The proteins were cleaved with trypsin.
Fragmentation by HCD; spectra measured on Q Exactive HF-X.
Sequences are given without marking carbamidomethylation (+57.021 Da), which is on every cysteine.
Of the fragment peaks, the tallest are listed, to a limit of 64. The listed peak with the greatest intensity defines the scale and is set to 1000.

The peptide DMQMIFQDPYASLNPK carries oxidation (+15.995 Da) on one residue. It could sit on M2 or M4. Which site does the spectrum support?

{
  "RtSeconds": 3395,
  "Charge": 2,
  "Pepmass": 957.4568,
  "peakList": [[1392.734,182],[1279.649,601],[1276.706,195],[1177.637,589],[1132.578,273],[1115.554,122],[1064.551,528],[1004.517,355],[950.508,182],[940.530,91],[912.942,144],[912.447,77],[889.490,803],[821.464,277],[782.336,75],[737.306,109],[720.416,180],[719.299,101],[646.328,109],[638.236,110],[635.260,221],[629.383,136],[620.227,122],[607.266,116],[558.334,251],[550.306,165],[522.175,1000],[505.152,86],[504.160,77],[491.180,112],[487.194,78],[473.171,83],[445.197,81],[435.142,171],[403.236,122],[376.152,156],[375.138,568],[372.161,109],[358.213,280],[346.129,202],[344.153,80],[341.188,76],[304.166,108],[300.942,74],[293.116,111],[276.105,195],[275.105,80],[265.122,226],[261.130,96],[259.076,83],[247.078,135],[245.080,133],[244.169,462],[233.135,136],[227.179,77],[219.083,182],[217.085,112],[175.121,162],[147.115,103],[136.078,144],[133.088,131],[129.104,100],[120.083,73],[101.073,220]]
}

Localization to M4 is in line with b2 at 247.078 and b3 at 375.138; localization to M2 is not. Position of the modification: M4. Written out: DMQM(ox)IFQDPYASLNPK.

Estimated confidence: 99%
Ions assigned: {"y1": 147.12, "y2": 244.17, "y3": 358.21, "y5": 558.33, "y8": 889.49, "y9": 1004.52, "y10": 1132.58, "y11": 1279.65, "y12": 1392.73, "b2": 247.08, "b3": 375.14, "b4": 522.18, "b5": 635.26, "b6": 782.34, "y1-H2O": 129.10, "y3-NH3": 341.19, "y10-NH3": 1115.55, "b4-H2O": 504.16, "b4-NH3": 505.15, "a2": 219.08, "a5": 607.27, "internal M(ox)I-CO": 233.14, "internal M(ox)I": 261.13, "internal QM(ox)": 276.11, "internal PYASLN": 646.33, "immonium Q": 101.07, "immonium F": 120.08, "immonium Y": 136.08}